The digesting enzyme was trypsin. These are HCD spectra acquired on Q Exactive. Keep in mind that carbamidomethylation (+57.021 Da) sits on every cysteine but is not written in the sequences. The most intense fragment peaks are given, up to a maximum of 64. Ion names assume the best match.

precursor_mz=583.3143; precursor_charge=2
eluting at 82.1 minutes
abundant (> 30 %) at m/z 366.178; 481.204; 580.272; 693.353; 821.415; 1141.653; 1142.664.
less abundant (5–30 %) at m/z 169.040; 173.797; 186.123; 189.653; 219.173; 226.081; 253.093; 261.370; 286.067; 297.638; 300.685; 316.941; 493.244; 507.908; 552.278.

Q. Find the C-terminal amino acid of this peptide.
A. Leucine or isoleucine, i.e. L/I.

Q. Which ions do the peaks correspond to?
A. 366.178 = b3 +DLH | 481.204 = b4 +D | 580.272 = b5 +V | 693.353 = b6 +L | 821.415 = b7 +Q | 552.278 = a5 | 253.093 = internal HD

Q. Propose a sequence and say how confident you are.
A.
  DLHDVLQNVL, high

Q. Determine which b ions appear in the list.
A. b3, b4, b5, b6 and b7.